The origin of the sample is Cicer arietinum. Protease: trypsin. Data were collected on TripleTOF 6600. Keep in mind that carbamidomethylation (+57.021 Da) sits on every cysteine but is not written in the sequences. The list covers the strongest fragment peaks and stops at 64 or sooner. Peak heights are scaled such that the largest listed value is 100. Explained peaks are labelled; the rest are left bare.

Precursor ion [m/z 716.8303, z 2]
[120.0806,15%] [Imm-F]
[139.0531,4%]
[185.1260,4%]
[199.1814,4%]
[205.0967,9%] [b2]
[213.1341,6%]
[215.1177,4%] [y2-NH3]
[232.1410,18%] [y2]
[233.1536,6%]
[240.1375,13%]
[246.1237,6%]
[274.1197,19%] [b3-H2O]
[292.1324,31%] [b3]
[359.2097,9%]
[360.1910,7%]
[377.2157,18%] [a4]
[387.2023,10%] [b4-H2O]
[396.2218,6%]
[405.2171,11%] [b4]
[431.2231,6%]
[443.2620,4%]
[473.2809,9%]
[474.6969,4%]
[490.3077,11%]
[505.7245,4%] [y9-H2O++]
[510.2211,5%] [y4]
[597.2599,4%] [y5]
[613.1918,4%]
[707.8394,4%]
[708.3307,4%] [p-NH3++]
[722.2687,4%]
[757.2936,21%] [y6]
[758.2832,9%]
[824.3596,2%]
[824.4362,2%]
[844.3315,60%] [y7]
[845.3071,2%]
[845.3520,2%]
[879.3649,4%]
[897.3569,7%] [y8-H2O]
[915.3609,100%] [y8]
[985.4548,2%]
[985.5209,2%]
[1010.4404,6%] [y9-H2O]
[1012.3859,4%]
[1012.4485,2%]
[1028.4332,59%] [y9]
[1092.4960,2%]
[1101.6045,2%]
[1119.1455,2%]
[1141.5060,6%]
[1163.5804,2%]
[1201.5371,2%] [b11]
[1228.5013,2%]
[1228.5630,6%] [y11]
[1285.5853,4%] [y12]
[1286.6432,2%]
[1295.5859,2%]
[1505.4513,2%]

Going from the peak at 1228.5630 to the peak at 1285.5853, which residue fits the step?
For a gap of 57.0223, the match is glycine (G), with residue mass 57.0215.

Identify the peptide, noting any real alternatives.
{"FGSLLASCSYDGR": 0.99}